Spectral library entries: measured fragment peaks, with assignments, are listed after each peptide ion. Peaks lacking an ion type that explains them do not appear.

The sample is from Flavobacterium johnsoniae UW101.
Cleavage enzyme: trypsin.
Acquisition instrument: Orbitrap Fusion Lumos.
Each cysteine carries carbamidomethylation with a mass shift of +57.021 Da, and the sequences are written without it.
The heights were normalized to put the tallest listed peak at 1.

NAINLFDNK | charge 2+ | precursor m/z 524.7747
158.092:1.000 = a_2,
186.087:0.895 = b_2,
750.379:0.819 = y_6,
299.171:0.628 = b_3,
863.464:0.594 = y_7,
129.102:0.510 = y_1-18,
261.155:0.372 = y_2,
200.139:0.322 = int. IN-28,
228.134:0.269 = int. IN,
376.184:0.263 = y_3,
130.086:0.257 = y_1-17,
733.357:0.221 = y_6-17,
147.113:0.210 = y_1,
120.080:0.165 = immonium F
Reliability: 0.99